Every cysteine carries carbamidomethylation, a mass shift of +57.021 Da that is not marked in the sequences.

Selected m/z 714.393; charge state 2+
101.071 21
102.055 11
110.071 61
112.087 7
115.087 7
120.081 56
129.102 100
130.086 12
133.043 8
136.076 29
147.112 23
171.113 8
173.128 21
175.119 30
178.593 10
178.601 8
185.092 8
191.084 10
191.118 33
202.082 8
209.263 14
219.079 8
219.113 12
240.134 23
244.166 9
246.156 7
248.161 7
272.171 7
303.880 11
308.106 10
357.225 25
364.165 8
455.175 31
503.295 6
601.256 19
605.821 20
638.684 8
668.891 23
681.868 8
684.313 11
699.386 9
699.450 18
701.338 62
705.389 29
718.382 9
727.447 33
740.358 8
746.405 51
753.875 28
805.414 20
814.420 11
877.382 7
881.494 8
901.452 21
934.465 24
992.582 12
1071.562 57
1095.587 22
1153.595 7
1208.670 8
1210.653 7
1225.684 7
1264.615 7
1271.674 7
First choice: SIRGLSLPPACTR
Match probability: 0.99
Runners-up: none
Modified residues: only the fixed ones
Elemental formula: C60H106N20O18S
Backbone bonds with an ion: 6 of 12
Precursor neutral mass: 1426.771 Da
Fragment assignments: y1 at 175.119 | y6 at 701.338 | y7 at 814.420 | y8 at 901.452 | y10 at 1071.562 | b3 at 357.225 | b7 at 727.447 | b10 at 992.582 | y6-17 at 684.313 | y11-17 at 1210.653 | y11-17^2+ at 605.821 | a2 at 173.128 | a7 at 699.450 | parent-18^2+ at 705.389 | immonium R-17 at 112.087 | immonium C(cam) at 133.043

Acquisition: The sample is from Homo sapiens. Digest: trypsin. Instrument: Q Exactive; fragmentation: HCD.